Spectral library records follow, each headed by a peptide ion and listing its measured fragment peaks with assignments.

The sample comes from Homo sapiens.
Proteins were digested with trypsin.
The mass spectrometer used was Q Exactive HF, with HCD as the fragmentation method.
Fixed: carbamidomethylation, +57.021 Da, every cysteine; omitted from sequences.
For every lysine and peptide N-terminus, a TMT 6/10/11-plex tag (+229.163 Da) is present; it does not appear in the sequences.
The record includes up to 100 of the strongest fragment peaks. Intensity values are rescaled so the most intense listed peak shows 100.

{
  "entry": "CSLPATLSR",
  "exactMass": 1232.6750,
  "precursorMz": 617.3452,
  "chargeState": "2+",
  "data": [[1079.56, 35], [1078.56, 6], [1075.56, 14], [1074.60, 7], [1061.55, 4], [1004.52, 6], [859.45, 13, "b6"], [844.49, 12, "y8"], [841.45, 7, "b6-H2O"], [815.43, 4], [758.41, 16, "b5"], [757.46, 4, "y7"], [743.47, 3], [730.41, 5, "a5"], [696.40, 7], [695.39, 6], [659.39, 3], [645.42, 3], [644.37, 18, "y6"], [627.35, 6, "y6-NH3"], [608.38, 3], [608.34, 3, "parent-H2O++"], [595.33, 4], [590.32, 39, "b3"], [588.36, 9], [584.34, 3], [572.31, 3, "b3-H2O"], [564.28, 4], [563.28, 4], [562.32, 14, "a3"], [549.86, 3], [515.31, 4], [514.32, 8], [513.82, 4], [500.31, 3], [491.30, 3], [483.31, 5], [481.27, 4], [477.23, 26, "b2"], [473.33, 25], [472.30, 8], [459.22, 4, "b2-H2O"], [458.81, 9], [458.31, 5], [456.34, 3], [452.25, 3], [449.24, 6, "a2"], [428.34, 3], [415.76, 13], [401.76, 10], [400.28, 4], [390.20, 12, "b1"], [384.30, 9], [383.23, 3, "internal LPAT"], [376.28, 27], [370.23, 5, "y7-H2O++"], [365.25, 3], [365.22, 5], [362.20, 10, "a1"], [343.25, 5], [315.26, 5], [312.18, 3], [301.24, 5], [293.18, 3], [287.19, 3], [273.21, 7], [270.14, 9, "internal PAT"], [262.15, 4, "y2"], [252.13, 10, "internal PAT-H2O"], [248.19, 3], [248.18, 15], [247.20, 3], [245.12, 11, "y2-NH3"], [230.18, 41], [230.17, 100, "tag ion"], [229.17, 4], [201.12, 3], [188.17, 6], [188.16, 9], [187.14, 3], [186.15, 10], [185.13, 6], [181.07, 3], [176.17, 8], [176.16, 6], [175.16, 3], [175.12, 32, "y1"], [173.15, 8], [169.10, 8], [158.09, 11, "y1-NH3"], [155.13, 3], [153.08, 3], [141.10, 4], [136.08, 11], [132.15, 3], [120.08, 8], [116.07, 6], [115.09, 4], [112.09, 5, "immonium R-NH3"], [110.07, 16]]
}
Match probability: 0.99

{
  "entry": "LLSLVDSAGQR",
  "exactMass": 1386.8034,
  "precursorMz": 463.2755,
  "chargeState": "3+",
  "data": [[870.55, 4, "b6"], [755.52, 4, "b5"], [732.36, 8, "y7"], [714.35, 5, "y7-H2O"], [656.45, 36, "b4"], [638.44, 18, "b4-H2O"], [633.30, 45, "y6"], [628.46, 15, "a4"], [616.27, 4, "y6-NH3"], [615.29, 9, "y6-H2O"], [610.45, 4], [598.43, 4], [585.38, 2], [573.34, 3], [547.35, 4], [546.38, 2], [543.37, 100, "b3"], [542.37, 6], [525.36, 50, "b3-H2O"], [518.27, 46, "y5"], [515.38, 11, "a3"], [515.34, 4], [513.36, 5], [501.24, 2, "y5-NH3"], [500.26, 5, "y5-H2O"], [499.38, 4], [497.38, 5], [489.36, 4], [476.31, 3], [472.30, 4], [471.33, 3], [456.34, 33, "b2"], [431.24, 18, "y4"], [430.29, 3], [430.09, 3], [428.34, 2, "a2"], [415.26, 3], [414.21, 5, "y4-NH3"], [394.28, 3], [384.30, 20], [376.28, 22], [369.21, 2], [360.20, 25, "y3"], [360.03, 47], [359.21, 4], [359.03, 21], [343.25, 35, "b1"], [343.17, 11, "y3-NH3"], [342.02, 4], [330.23, 2], [326.15, 13], [325.16, 5], [315.26, 14, "a1"], [313.11, 3], [308.14, 2], [304.37, 3], [303.18, 3, "y2"], [299.06, 3], [286.15, 5, "y2-NH3"], [284.12, 2], [283.14, 2], [273.21, 2], [271.70, 3], [269.12, 4], [268.14, 2], [256.09, 3], [248.18, 6], [247.20, 3], [230.18, 17], [230.17, 46, "tag ion"], [227.10, 3], [226.12, 4], [225.04, 3], [215.10, 6, "internal VD"], [214.12, 3], [203.07, 3, "internal DS"], [187.11, 2, "internal VD-CO"], [186.15, 3], [186.09, 11, "internal GQ"], [185.06, 4, "internal DS-H2O"], [176.16, 2], [175.12, 23, "y1"], [175.07, 5, "internal DS-CO"], [173.15, 3], [173.13, 3], [169.06, 4], [168.06, 3], [167.06, 8], [159.09, 2], [159.08, 6, "internal SA"], [158.09, 10, "y1-NH3"], [157.10, 4], [149.04, 5], [141.07, 2, "internal SA-H2O"], [136.08, 5], [120.08, 11], [116.07, 6], [115.09, 3], [112.09, 3, "immonium R-NH3"], [110.07, 11]]
}
Match probability: 0.99

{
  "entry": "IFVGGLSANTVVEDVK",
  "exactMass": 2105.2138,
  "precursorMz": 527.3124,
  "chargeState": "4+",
  "data": [[1171.67, 3, "b10-H2O"], [1088.63, 3, "b9"], [974.59, 6, "b8"], [956.58, 5, "b8-H2O"], [903.55, 15, "b7"], [889.47, 4], [885.54, 12, "b7-H2O"], [871.45, 3], [825.54, 4], [818.48, 18, "y5"], [816.52, 19, "b6"], [802.43, 6], [791.46, 4], [788.52, 7, "a6"], [719.41, 23, "y4"], [703.43, 71, "b5"], [703.37, 21], [701.40, 8, "y4-H2O"], [697.48, 3], [692.40, 8], [675.44, 5, "a5"], [675.37, 11], [646.41, 30, "b4"], [641.43, 3], [603.41, 3], [603.36, 4], [602.36, 4], [595.34, 3], [590.37, 28, "y3"], [589.39, 24, "b3"], [586.34, 9], [564.34, 17], [561.40, 6, "a3"], [540.30, 23], [512.31, 4], [507.32, 5], [490.32, 61, "b2"], [489.27, 7], [475.34, 41, "y2"], [464.79, 8], [462.33, 7, "a2"], [455.23, 5], [452.28, 5], [443.27, 6], [438.20, 3], [436.23, 3], [414.29, 5], [393.23, 14], [384.30, 5], [376.28, 100, "y1"], [374.17, 4, "internal SANT"], [365.24, 5], [356.16, 9], [344.15, 3, "internal VED"], [343.25, 38, "b1"], [329.15, 4], [323.71, 7], [315.26, 14, "a1"], [315.17, 4, "internal NTV"], [297.16, 5, "internal NTV-H2O"], [287.14, 4, "internal ANT"], [273.12, 5, "internal SAN"], [270.14, 4], [269.16, 4], [269.12, 8, "internal ANT-H2O"], [258.11, 6], [252.10, 3], [248.18, 4], [240.13, 4], [240.10, 7], [230.18, 5], [230.17, 57, "tag ion"], [229.12, 7, "internal VE"], [227.07, 5], [216.10, 12, "internal NT"], [213.12, 3], [208.53, 10], [201.12, 9, "internal LS"], [201.09, 3], [199.07, 5], [198.09, 16, "internal NT-H2O"], [187.11, 7], [186.15, 3], [186.09, 4, "internal AN"], [183.11, 7, "internal LS-H2O"], [181.06, 3], [176.16, 3], [173.15, 3], [173.13, 6, "internal LS-CO"], [171.15, 3], [171.08, 4], [169.10, 3], [159.08, 10, "internal SA"], [155.12, 3], [153.07, 4], [143.12, 4], [142.09, 3], [136.08, 21], [120.08, 18, "immonium F"], [110.07, 4]]
}
Match probability: 0.99

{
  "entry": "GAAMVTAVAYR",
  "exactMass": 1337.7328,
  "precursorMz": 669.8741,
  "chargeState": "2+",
  "data": [[1184.62, 59], [1184.53, 13], [1183.62, 14], [1183.53, 6], [1181.62, 34], [1181.52, 7], [1180.62, 21], [1180.52, 6], [1166.60, 5], [1164.59, 4], [1140.59, 4], [1109.58, 12], [1109.49, 4], [1052.56, 6, "y10"], [1001.57, 6, "b9"], [981.52, 11, "y9"], [930.53, 13, "b8"], [923.41, 5], [910.48, 8, "y8"], [902.53, 4, "a8"], [831.46, 36, "b7"], [813.45, 17, "b7-H2O"], [803.46, 4, "a7"], [795.35, 4], [789.39, 26], [787.43, 3], [779.44, 7, "y7"], [761.39, 4], [760.42, 31, "b6"], [744.37, 4], [742.41, 19, "b6-H2O"], [732.43, 3, "a6"], [716.40, 7], [680.37, 8, "y6"], [675.35, 13], [664.31, 3], [659.37, 37, "b5"], [647.35, 4], [647.28, 7], [631.38, 6, "a5"], [579.33, 7, "y5"], [571.37, 4], [560.31, 62, "b4"], [550.26, 13], [544.31, 27], [533.24, 13], [532.31, 9, "a4"], [516.31, 4], [508.29, 4, "y4"], [456.23, 4], [429.27, 36, "b3"], [416.25, 14], [409.22, 8, "y3"], [407.23, 9], [403.20, 3, "internal AMVT"], [401.27, 8, "a3"], [392.19, 10, "y3-NH3"], [388.25, 8], [385.19, 5], [380.72, 10], [376.28, 6], [376.15, 5], [371.71, 29], [358.23, 21, "b2"], [343.20, 4, "internal TAVA"], [338.18, 6, "y2"], [330.23, 14, "a2"], [330.19, 6], [321.16, 17, "y2-NH3"], [287.19, 19, "b1"], [273.12, 4], [272.16, 7, "internal VTA"], [261.12, 5], [259.20, 7, "a1"], [254.15, 5, "internal VTA-H2O"], [248.18, 4], [235.11, 5, "internal AY"], [233.13, 13], [230.18, 12], [230.17, 91, "tag ion"], [226.16, 3], [209.00, 6], [207.11, 13, "internal AY-CO"], [206.09, 12], [200.10, 4], [188.16, 8], [186.15, 12], [183.11, 7], [176.16, 5], [175.12, 100, "y1"], [173.15, 9], [173.09, 4, "internal TA"], [171.11, 4, "internal AV"], [158.09, 24, "y1-NH3"], [157.11, 3, "y1-H2O"], [136.08, 32, "immonium Y"], [116.07, 15], [115.09, 7], [112.09, 9, "immonium R-NH3"], [110.07, 12]]
}
Match probability: 0.99

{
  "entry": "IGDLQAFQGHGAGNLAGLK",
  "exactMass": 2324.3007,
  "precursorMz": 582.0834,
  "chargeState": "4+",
  "data": [[1159.63, 23, "b9"], [1142.60, 2, "b9-NH3"], [1102.61, 21, "b8"], [1081.52, 2], [1074.62, 4, "a8"], [1005.54, 3], [991.58, 4], [974.55, 19, "b7"], [946.56, 5, "a7"], [854.95, 2, "b15++"], [840.96, 2, "y15-NH3++"], [840.37, 4], [827.48, 34, "b6"], [810.46, 2, "b6-NH3"], [799.49, 5, "a6"], [798.41, 31, "b14++"], [789.40, 7, "b14-H2O++"], [784.41, 4], [775.90, 6], [769.34, 4], [756.45, 32, "b5"], [741.39, 9, "b13++"], [728.45, 5, "a5"], [712.88, 11, "b12++"], [704.37, 3, "b12-NH3++"], [698.88, 3], [677.36, 21, "b11++"], [668.85, 3, "b11-NH3++"], [668.35, 2, "b11-H2O++"], [663.36, 2], [648.85, 11, "b10++"], [645.41, 7], [645.38, 2], [640.84, 2], [634.85, 14], [628.39, 21, "b4"], [626.34, 4], [622.27, 3], [617.42, 21, "y4"], [607.29, 2], [605.24, 5], [604.26, 2], [598.27, 3], [592.35, 2], [580.32, 4], [572.33, 3], [550.27, 2], [546.38, 100, "y3"], [545.38, 3], [527.24, 2], [515.30, 71, "b3"], [514.30, 2], [513.26, 2], [494.21, 7], [489.36, 18, "y2"], [459.17, 6], [449.19, 2], [444.30, 2], [437.19, 10], [414.24, 3], [400.28, 3, "b2"], [380.17, 3, "internal QGHG"], [378.73, 3], [376.28, 97, "y1"], [375.27, 2], [363.14, 3], [359.25, 2, "y1-NH3"], [343.25, 7, "b1"], [331.25, 3], [323.15, 6, "internal QGH"], [315.26, 6, "a1"], [314.70, 3], [305.14, 2], [300.13, 2, "internal GAGN"], [295.15, 3], [278.12, 3], [276.13, 4, "internal FQ"], [266.12, 2, "internal HGA"], [252.11, 7, "internal GHG"], [248.18, 9], [248.11, 2], [242.15, 2, "internal LQ"], [230.18, 6], [230.17, 37, "tag ion"], [222.16, 2], [195.09, 13, "internal GH"], [191.12, 2], [186.15, 2], [185.13, 2, "internal LA"], [178.06, 2], [175.12, 2], [173.15, 3], [171.11, 2, "internal GL"], [167.09, 14, "internal GH-CO"], [165.10, 2], [157.13, 2, "internal LA-CO"], [143.12, 14, "internal GL-CO"], [136.08, 2], [120.08, 29, "immonium F"], [110.07, 46, "immonium H"]]
}
Match probability: 0.99